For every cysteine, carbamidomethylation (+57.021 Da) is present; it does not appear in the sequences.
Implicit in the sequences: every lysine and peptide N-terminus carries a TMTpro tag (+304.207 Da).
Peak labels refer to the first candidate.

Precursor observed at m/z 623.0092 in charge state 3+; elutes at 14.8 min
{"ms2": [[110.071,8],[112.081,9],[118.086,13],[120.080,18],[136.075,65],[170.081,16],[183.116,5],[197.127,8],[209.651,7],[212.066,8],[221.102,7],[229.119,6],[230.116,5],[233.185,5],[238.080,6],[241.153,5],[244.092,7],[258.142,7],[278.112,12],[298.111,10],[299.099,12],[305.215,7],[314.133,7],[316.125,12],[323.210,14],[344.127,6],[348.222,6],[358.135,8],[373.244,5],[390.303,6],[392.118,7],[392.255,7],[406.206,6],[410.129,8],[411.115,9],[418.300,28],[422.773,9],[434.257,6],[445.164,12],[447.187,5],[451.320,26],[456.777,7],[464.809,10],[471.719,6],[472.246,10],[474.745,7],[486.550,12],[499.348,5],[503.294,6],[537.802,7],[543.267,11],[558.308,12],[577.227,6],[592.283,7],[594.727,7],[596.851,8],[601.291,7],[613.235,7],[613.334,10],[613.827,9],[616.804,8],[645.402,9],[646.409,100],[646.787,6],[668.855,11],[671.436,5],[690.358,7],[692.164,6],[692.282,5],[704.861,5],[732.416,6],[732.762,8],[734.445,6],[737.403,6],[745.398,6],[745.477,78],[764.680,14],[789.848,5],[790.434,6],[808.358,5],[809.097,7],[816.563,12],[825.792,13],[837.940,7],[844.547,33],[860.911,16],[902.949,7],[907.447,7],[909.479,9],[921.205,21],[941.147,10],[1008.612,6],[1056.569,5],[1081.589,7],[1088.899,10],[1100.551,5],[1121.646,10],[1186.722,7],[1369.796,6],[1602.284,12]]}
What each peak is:
m/z 118.086: y1 +V
m/z 418.300: b1 +I
m/z 646.409: b3 +ID
m/z 745.477: b4 +V
m/z 844.547: b5 +V
m/z 1121.646: b7 +YN
m/z 390.303: a1
m/z 316.125: int(SNN)
m/z 358.135: int(NNE)
m/z 445.164: int(SNNE)
m/z 136.075: imm(Y)
m/z 305.215: whole tag
Peptide: IIDVVYNASNNELV, probability 85%
Mods: only the fixed ones | Calculated monoisotopic mass: 1866.0059 Da | Precursor error: -0.1 ppm | Intensity explained: 34% | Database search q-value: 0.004 | Protein: Small ribosomal subunit protein eS8 (RPS8, P62241) | Position in protein: 78-91 | Termini: one end was not made by the enzyme

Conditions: Sample source (organism): Homo sapiens. Sample details: run type: fraction series; material: spinal cord tissue; extract: high-pH reversed-phase peptide fraction; fraction: 86. The sample was digested using trypsin. The mass spectrometer used was Orbitrap Astral, with HCD as the fragmentation method.